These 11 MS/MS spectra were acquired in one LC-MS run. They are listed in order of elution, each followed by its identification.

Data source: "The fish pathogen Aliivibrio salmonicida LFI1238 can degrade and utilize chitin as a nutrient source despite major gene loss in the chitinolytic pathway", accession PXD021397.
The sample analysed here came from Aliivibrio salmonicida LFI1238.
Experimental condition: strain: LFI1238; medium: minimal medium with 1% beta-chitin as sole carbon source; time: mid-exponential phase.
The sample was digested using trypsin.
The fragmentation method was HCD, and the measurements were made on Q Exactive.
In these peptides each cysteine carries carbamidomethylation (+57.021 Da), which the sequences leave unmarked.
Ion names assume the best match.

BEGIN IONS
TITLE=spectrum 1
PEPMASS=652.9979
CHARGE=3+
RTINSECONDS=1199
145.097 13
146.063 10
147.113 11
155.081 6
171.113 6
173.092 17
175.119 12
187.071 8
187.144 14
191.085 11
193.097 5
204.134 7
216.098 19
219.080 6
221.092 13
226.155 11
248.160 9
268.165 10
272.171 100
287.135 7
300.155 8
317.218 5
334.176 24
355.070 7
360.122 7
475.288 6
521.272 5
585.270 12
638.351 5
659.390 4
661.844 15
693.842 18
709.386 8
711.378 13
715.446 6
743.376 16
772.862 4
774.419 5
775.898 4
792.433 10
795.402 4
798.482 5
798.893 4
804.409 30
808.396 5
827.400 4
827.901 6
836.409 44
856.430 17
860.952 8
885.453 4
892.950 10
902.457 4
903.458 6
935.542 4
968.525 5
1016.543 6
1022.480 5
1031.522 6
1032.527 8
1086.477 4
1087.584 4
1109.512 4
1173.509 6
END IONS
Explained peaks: 147.113 -> y(1); 204.134 -> y(2); 317.218 -> y(3); 715.446 -> y(6); 693.842 -> y(12)(2+); 743.376 -> y(13)(2+); 836.409 -> y(15)(2+); 892.950 -> y(16)(2+); 173.092 -> b(2); 798.482 -> y(7)-CH4SO; 935.542 -> y(8)-CH4SO; 661.844 -> y(12)-CH4SO(2+); 711.378 -> y(13)-CH4SO(2+); 798.893 -> y(14)-H2O(2+); 804.409 -> y(15)-CH4SO(2+); 827.400 -> y(15)-H2O(2+); 827.901 -> y(15)-NH3(2+); 860.952 -> y(16)-CH4SO(2+); 155.081 -> b(2)-H2O; 268.165 -> b(3)-H2O; 145.097 -> a(2); 300.155 -> int IGE
ID: ATIGEVGNSEHM[+15.9949]LRELGK (0.90)
Precursor mass error: -0.8 ppm | Protein match: Large ribosomal subunit protein uL2 (rplB, B6EPS8) | Protein positions: 190-207 | Neutral mass: 1955.972 Da | Residues whose order the peaks leave open: A1-T2, G4-E5, G7-M12, L13-E15
Probable second peptide in the scan: MSDDM[+15.9949]AYNLTK, 2+, precursor 652.78. Ions: 219.080 -> b(2); 248.160 -> y(2); 475.288 -> y(4); 638.351 -> y(5); 709.386 -> y(6); 1086.477 -> y(9); 1173.509 -> y(10)

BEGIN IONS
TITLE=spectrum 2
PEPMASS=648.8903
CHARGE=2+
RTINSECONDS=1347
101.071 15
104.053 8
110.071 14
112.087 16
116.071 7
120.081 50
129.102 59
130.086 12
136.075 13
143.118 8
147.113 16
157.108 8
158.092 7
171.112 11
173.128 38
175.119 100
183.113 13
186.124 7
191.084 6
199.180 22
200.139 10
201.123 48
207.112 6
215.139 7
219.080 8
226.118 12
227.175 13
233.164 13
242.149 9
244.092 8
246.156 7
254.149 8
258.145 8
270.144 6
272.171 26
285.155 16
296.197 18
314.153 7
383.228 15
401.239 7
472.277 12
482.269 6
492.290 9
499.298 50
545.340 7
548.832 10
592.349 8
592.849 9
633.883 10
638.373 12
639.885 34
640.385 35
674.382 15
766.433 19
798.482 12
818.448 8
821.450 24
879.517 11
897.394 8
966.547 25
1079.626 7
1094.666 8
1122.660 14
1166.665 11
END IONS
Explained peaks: 175.119 -> y(1); 246.156 -> y(2); 499.298 -> y(5); 492.290 -> y(9)(2+); 548.832 -> y(10)(2+); 592.349 -> y(11)(2+); 201.123 -> b(2); 401.239 -> b(4); 798.482 -> b(7); 1122.660 -> b(11); 157.108 -> y(1)-H2O; 158.092 -> y(1)-NH3; 482.269 -> y(5)-NH3; 638.373 -> y(6)-NH3; 766.433 -> y(7)-NH3; 879.517 -> y(8)-NH3; 966.547 -> y(9)-NH3; 1079.626 -> y(10)-NH3; 1166.665 -> y(11)-NH3; 183.113 -> b(2)-H2O; 296.197 -> b(3)-H2O; 383.228 -> b(4)-H2O; 173.128 -> a(2); 1094.666 -> a(11); 639.885 -> precursor-H2O(2+); 143.118 -> int VA-CO; 171.112 -> int VA; 242.149 -> int LQ; 254.149 -> int PGV; 101.071 -> immonium Q; 112.087 -> immonium R-NH3; 592.849 -> y(11)(2+) isotope; 640.385 -> precursor-H2O(2+) isotope
ID: ISLSLQRPGVAR (0.99)
Precursor mass error: -1.0 ppm | Protein match: S1 motif domain-containing protein (VSAL_I1724, B6EMZ9) | Protein positions: 226-237 | Neutral mass: 1295.766 Da | Residues whose order the peaks leave open: L5-R7, P8-V10

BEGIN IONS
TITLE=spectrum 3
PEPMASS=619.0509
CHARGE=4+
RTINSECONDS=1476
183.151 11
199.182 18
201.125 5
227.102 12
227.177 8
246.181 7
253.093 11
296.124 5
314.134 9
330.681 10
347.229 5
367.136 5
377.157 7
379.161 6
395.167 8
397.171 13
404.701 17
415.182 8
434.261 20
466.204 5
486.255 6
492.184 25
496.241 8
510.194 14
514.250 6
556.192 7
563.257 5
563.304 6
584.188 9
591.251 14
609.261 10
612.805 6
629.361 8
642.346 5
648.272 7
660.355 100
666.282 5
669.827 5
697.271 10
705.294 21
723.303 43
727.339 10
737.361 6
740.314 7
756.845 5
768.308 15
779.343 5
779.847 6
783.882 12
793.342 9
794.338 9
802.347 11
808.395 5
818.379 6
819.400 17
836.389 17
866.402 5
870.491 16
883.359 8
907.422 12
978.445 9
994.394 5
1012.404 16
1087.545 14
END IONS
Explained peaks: 246.181 -> y(2); 347.229 -> y(3); 434.261 -> y(4); 563.304 -> y(5); 660.355 -> y(6); 330.681 -> y(6)(2+); 870.491 -> y(8); 1087.545 -> y(10); 612.805 -> y(11)(2+); 669.827 -> y(12)(2+); 727.339 -> y(13)(2+); 783.882 -> y(14)(2+); 819.400 -> y(15)(2+); 395.167 -> b(3); 510.194 -> b(4); 609.261 -> b(5); 666.282 -> b(6); 723.303 -> b(7); 836.389 -> b(8); 907.422 -> b(9); 802.347 -> b(15)(2+); 642.346 -> y(6)-H2O; 377.157 -> b(3)-H2O; 492.184 -> b(4)-H2O; 591.251 -> b(5)-H2O; 648.272 -> b(6)-H2O; 705.294 -> b(7)-H2O; 818.379 -> b(8)-H2O; 793.342 -> b(15)-H2O(2+); 808.395 -> a(8); 201.125 -> int TV; 227.102 -> int PE; 253.093 -> int HD; 296.124 -> int PES-H2O; 314.134 -> int PES; 367.136 -> int DNH; 415.182 -> int PEST; 514.250 -> int PESTV
ID: EQHDVGGIAIDNHGCPLPESTVK (0.99)
Precursor mass error: +1.7 ppm | Protein match: 3-isopropylmalate dehydrogenase (leuB, B6ELJ9) | Protein positions: 42-64 | Neutral mass: 2472.174 Da | Residues whose order the peaks leave open: E1-H3, G14-C15, P16-L17, V22-K23

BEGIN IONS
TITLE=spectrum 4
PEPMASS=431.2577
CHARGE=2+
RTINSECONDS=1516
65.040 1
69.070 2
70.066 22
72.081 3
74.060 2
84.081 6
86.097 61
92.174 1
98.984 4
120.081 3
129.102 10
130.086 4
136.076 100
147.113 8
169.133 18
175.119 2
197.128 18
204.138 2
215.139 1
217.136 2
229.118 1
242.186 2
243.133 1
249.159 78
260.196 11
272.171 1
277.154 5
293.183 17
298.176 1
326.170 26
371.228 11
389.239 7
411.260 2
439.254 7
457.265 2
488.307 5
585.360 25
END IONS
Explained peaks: 147.113 -> y(1); 260.196 -> y(2); 389.239 -> y(3); 488.307 -> y(4); 585.360 -> y(5); 293.183 -> y(5)(2+); 277.154 -> b(2); 129.102 -> y(1)-H2O; 130.086 -> y(1)-NH3; 242.186 -> y(2)-H2O; 371.228 -> y(3)-H2O; 249.159 -> a(2); 169.133 -> int PV-CO; 197.128 -> int PV; 215.139 -> int EL-CO; 229.118 -> int VE; 243.133 -> int EL; 326.170 -> int PVE; 439.254 -> int IPVE; 70.066 -> immonium P; 72.081 -> immonium V; 84.081 -> immonium K-NH3; 86.097 -> immonium L/I; 136.076 -> immonium Y
ID: YIPVELK (0.99)
Precursor mass error: +0.1 ppm | Protein match: Autoinducer 2-binding periplasmic protein LuxP (rbsB, B6EKG9) | Protein positions: 282-288 | Neutral mass: 860.501 Da | Residues whose order the peaks leave open: Y1-I2

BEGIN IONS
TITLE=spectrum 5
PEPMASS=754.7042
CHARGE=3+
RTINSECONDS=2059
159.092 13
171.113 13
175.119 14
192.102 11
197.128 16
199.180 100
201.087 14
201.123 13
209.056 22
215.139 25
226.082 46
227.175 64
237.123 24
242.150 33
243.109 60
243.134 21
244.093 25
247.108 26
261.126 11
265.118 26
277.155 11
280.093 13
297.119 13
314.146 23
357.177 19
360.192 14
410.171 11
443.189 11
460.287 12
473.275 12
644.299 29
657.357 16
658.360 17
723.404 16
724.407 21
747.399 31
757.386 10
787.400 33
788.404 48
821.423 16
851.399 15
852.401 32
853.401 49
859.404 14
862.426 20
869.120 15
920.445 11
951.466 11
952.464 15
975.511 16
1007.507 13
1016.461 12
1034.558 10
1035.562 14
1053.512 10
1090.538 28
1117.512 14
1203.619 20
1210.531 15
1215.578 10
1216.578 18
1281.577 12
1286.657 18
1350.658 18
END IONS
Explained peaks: 460.287 -> y(4); 747.399 -> y(7); 862.426 -> y(8); 975.511 -> y(9); 1090.538 -> y(10); 1203.619 -> y(11); 1350.658 -> y(12); 243.109 -> b(2); 314.146 -> b(3); 443.189 -> b(4); 201.123 -> y(2)-NH3; 1286.657 -> y(12)-CH4SO; 787.400 -> y(14)-H2O(2+); 226.082 -> b(2)-NH3; 297.119 -> b(3)-NH3; 357.177 -> int IDQ
ID: NQAEIDQIM[+15.9949]IDLDGTENKAK (0.99)
Precursor mass error: +2.8 ppm | Protein match: Enolase (eno, B6EKL8) | Protein positions: 86-105 | Neutral mass: 2261.091 Da | Residues whose order the peaks leave open: N1-Q2, I5-I8, G14-E16, N17-K20

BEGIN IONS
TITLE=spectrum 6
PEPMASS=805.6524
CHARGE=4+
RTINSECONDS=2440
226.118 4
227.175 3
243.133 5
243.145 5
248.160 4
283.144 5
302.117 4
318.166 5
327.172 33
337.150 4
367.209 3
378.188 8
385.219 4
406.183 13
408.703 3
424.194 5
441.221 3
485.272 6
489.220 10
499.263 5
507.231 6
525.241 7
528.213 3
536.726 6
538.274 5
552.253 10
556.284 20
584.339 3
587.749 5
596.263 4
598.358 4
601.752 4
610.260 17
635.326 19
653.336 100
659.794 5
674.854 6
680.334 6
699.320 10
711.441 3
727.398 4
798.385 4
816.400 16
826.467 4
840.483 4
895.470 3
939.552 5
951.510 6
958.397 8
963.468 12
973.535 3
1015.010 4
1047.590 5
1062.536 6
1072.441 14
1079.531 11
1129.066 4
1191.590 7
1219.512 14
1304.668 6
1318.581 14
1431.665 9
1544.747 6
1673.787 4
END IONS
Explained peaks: 248.160 -> y(2); 385.219 -> y(3); 499.263 -> y(5); 556.284 -> y(6); 653.336 -> y(7); 327.172 -> y(7)(2+); 816.400 -> y(8); 408.703 -> y(8)(2+); 963.468 -> y(9); 1062.536 -> y(10); 1304.668 -> y(12); 951.510 -> y(17)(2+); 424.194 -> b(4); 552.253 -> b(5); 699.320 -> b(6); 958.397 -> b(9); 1072.441 -> b(10); 536.726 -> b(10)(2+); 1219.512 -> b(11); 610.260 -> b(11)(2+); 1318.581 -> b(12); 659.794 -> b(12)(2+); 1431.665 -> b(13); 1544.747 -> b(14); 1673.787 -> b(15); 1015.010 -> b(18)(2+); 1079.531 -> b(19)(2+); 1129.066 -> b(20)(2+); 367.209 -> y(3)-H2O; 538.274 -> y(6)-H2O; 635.326 -> y(7)-H2O; 318.166 -> y(7)-H2O(2+); 798.385 -> y(8)-H2O; 406.183 -> b(4)-H2O; 528.213 -> b(10)-NH3(2+); 601.752 -> b(11)-NH3(2+); 227.175 -> int LL; 243.133 -> int LE; 243.145 -> int NK; 485.272 -> int LENK; 507.231 -> int PGGGHT
ID: ATNHQFSGDNFVLLENKIEVFYPGGGHTK (0.99)
Precursor mass error: +0.6 ppm | Protein match: beta-lactamase (VSAL_I1214, B6EJN4) | Protein positions: 141-169 | Neutral mass: 3218.580 Da | Residues whose order the peaks leave open: A1-H4, S7-D9, N16-K17, T28-K29

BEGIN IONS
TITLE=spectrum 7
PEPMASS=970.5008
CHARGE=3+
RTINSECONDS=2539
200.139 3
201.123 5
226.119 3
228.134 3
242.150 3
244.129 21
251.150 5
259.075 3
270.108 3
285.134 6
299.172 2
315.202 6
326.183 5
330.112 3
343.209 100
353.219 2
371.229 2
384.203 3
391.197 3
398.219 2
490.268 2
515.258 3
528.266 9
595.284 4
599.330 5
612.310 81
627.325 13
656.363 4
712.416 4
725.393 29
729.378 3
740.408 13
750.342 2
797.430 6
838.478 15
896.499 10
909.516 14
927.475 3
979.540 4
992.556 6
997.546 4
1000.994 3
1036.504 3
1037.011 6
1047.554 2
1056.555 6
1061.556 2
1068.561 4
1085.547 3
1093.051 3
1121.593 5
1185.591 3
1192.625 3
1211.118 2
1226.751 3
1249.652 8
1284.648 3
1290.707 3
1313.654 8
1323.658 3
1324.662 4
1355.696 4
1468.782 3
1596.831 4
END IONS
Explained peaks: 343.209 -> y(3); 515.258 -> y(5); 612.310 -> y(6); 725.393 -> y(7); 838.478 -> y(8); 909.516 -> y(9); 1056.555 -> y(10); 1185.591 -> y(11); 1313.654 -> y(13); 1085.547 -> y(21)(2+); 244.129 -> b(3); 490.268 -> b(5); 627.325 -> b(6); 740.408 -> b(7); 797.430 -> b(8); 896.499 -> b(9); 997.546 -> b(10); 1355.696 -> b(13); 1468.782 -> b(14); 1596.831 -> b(15); 927.475 -> b(18)(2+); 1000.994 -> b(19)(2+); 1036.504 -> b(20)(2+); 1093.051 -> b(21)(2+); 326.183 -> y(3)-NH3; 595.284 -> y(6)-NH3; 992.556 -> y(10)-CH4SO; 1121.593 -> y(11)-CH4SO; 1192.625 -> y(12)-CH4SO; 1249.652 -> y(13)-CH4SO; 226.119 -> b(3)-H2O; 979.540 -> b(10)-H2O; 1323.658 -> b(26)-H2O(2+); 599.330 -> a(6); 712.416 -> a(7); 201.123 -> int VT; 242.150 -> int LQ; 251.150 -> int HL; 270.108 -> int PGD; 285.134 -> int FH; 299.172 -> int LQG; 371.229 -> int LGVT; 384.203 -> int VFH; 398.219 -> int FHL; 1037.011 -> b(20)(2+) isotope
ID: TAAVFHLGVTKDDLQGAEM[+15.9949]AIIPGDPAR (0.99)
Precursor mass error: +1.8 ppm | Protein match: Uridine phosphorylase (udp, B6ENM3) | Protein positions: 2-29 | Neutral mass: 2908.481 Da | Residues whose order the peaks leave open: T1-A3, V4-F5, K11-D13, G16-A17, G24-D25, P26-R28

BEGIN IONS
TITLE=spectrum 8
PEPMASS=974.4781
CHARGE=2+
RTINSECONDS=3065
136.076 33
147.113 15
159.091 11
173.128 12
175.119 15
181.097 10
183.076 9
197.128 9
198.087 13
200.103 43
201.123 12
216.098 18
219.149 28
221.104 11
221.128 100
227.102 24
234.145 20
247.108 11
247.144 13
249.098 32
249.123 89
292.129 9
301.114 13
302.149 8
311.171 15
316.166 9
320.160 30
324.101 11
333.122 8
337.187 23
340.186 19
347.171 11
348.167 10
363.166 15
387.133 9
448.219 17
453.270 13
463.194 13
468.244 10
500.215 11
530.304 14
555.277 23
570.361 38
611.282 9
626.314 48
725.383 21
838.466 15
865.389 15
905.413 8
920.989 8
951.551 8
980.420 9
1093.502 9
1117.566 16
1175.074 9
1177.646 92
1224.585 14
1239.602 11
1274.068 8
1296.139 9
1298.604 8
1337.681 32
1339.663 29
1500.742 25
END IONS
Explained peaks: 147.113 -> y(1); 234.145 -> y(2); 468.244 -> y(4); 555.277 -> y(5); 626.314 -> y(6); 725.383 -> y(7); 838.466 -> y(8); 951.551 -> y(9); 1177.646 -> y(11); 1337.681 -> y(12); 1500.742 -> y(13); 249.123 -> b(2); 320.160 -> b(3); 448.219 -> b(4); 611.282 -> b(5); 302.149 -> b(3)-H2O; 221.128 -> a(2); 200.103 -> int AQ; 227.102 -> int PE; 292.129 -> int QY; 324.101 -> int YC; 340.186 -> int PEL; 347.171 -> int FAQ; 363.166 -> int AQY; 387.133 -> int CPE; 453.270 -> int PELL; 500.215 -> int CPEL; 136.076 -> immonium Y
ID: TFAQYCPELLVASSFSK (0.99)
Precursor mass error: -1.6 ppm | Protein match: Aminotransferase (aspC, B6EMI6) | Protein positions: 233-249 | Neutral mass: 1946.942 Da | Residues whose order the peaks leave open: T1-F2, P7-E8, S14-F15

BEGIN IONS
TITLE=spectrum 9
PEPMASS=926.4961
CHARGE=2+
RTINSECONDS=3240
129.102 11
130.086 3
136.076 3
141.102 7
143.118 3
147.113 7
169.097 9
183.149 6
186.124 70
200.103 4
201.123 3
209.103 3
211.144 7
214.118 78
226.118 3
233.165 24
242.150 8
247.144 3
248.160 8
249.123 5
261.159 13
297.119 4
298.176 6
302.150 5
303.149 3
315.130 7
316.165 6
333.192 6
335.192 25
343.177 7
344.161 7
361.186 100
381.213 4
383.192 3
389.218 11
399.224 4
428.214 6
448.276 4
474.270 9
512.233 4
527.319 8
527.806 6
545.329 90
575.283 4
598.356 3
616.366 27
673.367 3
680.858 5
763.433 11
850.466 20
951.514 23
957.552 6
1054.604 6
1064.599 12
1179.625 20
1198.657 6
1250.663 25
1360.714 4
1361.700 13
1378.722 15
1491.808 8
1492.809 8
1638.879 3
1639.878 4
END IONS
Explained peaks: 147.113 -> y(1); 248.160 -> y(2); 335.192 -> y(3); 448.276 -> y(4); 545.329 -> y(5); 616.366 -> y(6); 763.433 -> y(7); 850.466 -> y(8); 951.514 -> y(9); 1064.599 -> y(10); 1179.625 -> y(11); 1250.663 -> y(12); 1378.722 -> y(13); 1491.808 -> y(14); 1638.879 -> y(15); 214.118 -> b(2); 361.186 -> b(3); 474.270 -> b(4); 673.367 -> b(6); 129.102 -> y(1)-H2O; 130.086 -> y(1)-NH3; 527.319 -> y(5)-H2O; 598.356 -> y(6)-H2O; 1360.714 -> y(13)-H2O; 1361.700 -> y(13)-NH3; 680.858 -> y(13)-H2O(2+); 343.177 -> b(3)-H2O; 344.161 -> b(3)-NH3; 186.124 -> a(2); 333.192 -> a(3); 141.102 -> int AP-CO; 169.097 -> int AP; 183.149 -> int PL-CO; 200.103 -> int QA; 201.123 -> int LS; 211.144 -> int PL; 233.165 -> int FI-CO; 242.150 -> int IQ; 247.144 -> int VF; 261.159 -> int FI; 298.176 -> int PLS; 315.130 -> int QAD; 316.165 -> int FAP; 389.218 -> int FIQ; 399.224 -> int PLST; 428.214 -> int IQAD; 1492.809 -> y(14) isotope; 1639.878 -> y(15) isotope
ID: NVFIQADLTSFAPLSTK (0.99)
Precursor mass error: -0.1 ppm | Protein match: Tail-specific protease (prc, B6ELC6) | Protein positions: 88-104 | Neutral mass: 1850.978 Da | Residues whose order the peaks leave open: N1-V2

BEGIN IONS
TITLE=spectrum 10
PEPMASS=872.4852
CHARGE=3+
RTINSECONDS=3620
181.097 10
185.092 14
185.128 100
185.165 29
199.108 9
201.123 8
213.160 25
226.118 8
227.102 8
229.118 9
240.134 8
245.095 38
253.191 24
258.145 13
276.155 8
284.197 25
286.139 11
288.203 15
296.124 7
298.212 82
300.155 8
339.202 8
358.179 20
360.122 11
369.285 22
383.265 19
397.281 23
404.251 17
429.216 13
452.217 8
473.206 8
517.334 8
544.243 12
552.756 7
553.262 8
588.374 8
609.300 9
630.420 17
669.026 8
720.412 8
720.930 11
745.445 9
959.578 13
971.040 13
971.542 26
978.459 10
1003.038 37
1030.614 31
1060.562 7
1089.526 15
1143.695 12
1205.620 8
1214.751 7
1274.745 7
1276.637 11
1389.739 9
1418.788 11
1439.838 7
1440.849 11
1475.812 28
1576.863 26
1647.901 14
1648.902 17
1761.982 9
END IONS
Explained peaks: 276.155 -> y(2); 404.251 -> y(3); 517.334 -> y(4); 630.420 -> y(5); 745.445 -> y(6); 959.578 -> y(8); 1030.614 -> y(9); 1143.695 -> y(10); 1274.745 -> y(11); 1418.788 -> y(13); 1475.812 -> y(14); 1576.863 -> y(15); 1647.901 -> y(16); 1003.038 -> y(19)(2+); 1060.562 -> y(20)(2+); 185.128 -> b(2); 298.212 -> b(3); 397.281 -> b(4); 258.145 -> y(2)-H2O; 971.040 -> y(19)-CH4SO(2+); 369.285 -> a(4); 185.165 -> int LV-CO; 201.123 -> int LD-CO; 213.160 -> int LV; 229.118 -> int LD; 245.095 -> int PM[+15.9949]; 284.197 -> int ALV; 358.179 -> int PM[+15.9949]L; 360.122 -> int DPM[+15.9949]; 383.265 -> int ALVV; 429.216 -> int PM[+15.9949]LA; 473.206 -> int DPM[+15.9949]L; 971.542 -> y(19)-CH4SO(2+) isotope; 1648.902 -> y(16) isotope
ID: IALVVDPM[+15.9949]LATGGSMIATLDLLKEK (0.99)
Precursor mass error: +0.5 ppm | Protein match: Uracil phosphoribosyltransferase (upp, B6EJU2) | Protein positions: 125-149 | Neutral mass: 2614.434 Da | Residues whose order the peaks leave open: I1-A2, P7-L9, G13-S14, T18-L19, E24-K25

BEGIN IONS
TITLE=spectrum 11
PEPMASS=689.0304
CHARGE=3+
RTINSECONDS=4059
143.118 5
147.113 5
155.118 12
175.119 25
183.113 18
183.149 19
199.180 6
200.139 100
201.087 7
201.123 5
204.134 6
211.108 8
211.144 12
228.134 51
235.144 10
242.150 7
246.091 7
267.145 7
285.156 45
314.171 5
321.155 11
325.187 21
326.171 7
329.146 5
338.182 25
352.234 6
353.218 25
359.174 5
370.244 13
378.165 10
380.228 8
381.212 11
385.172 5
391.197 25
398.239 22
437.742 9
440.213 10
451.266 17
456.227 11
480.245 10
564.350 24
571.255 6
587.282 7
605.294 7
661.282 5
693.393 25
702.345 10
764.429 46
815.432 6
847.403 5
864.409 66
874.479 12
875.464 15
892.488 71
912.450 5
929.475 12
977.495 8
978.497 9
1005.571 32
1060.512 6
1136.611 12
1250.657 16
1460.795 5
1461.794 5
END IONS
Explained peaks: 175.119 -> y(1); 338.182 -> y(2); 451.266 -> y(3); 564.350 -> y(4); 693.393 -> y(5); 764.429 -> y(6); 892.488 -> y(7); 1005.571 -> y(8); 1136.611 -> y(9); 1250.657 -> y(10); 1460.795 -> y(12); 228.134 -> b(2); 391.197 -> b(3); 605.294 -> b(5); 702.345 -> b(6); 815.432 -> b(7); 929.475 -> b(8); 1060.512 -> b(9); 321.155 -> y(2)-NH3; 874.479 -> y(7)-H2O; 875.464 -> y(7)-NH3; 437.742 -> y(7)-H2O(2+); 211.108 -> b(2)-NH3; 587.282 -> b(5)-H2O; 912.450 -> b(8)-NH3; 200.139 -> a(2); 183.149 -> int PL-CO; 201.087 -> int AE; 211.144 -> int PL; 242.150 -> int LQ; 246.091 -> int NM; 314.171 -> int AEL; 325.187 -> int PLN; 326.171 -> int DPL; 329.146 -> int QAE; 359.174 -> int LNM; 378.165 -> int YVD; 440.213 -> int DPLN; 456.227 -> int PLNM; 1461.794 -> y(12) isotope
ID: NIYVDPLNMLQAELLYR (0.99)
Precursor mass error: -1.0 ppm | Protein match: Phosphoenolpyruvate carboxylase (ppc, B6EMN4) | Protein positions: 830-846 | Neutral mass: 2064.069 Da | Residues whose order the peaks leave open: N1-I2, V4-D5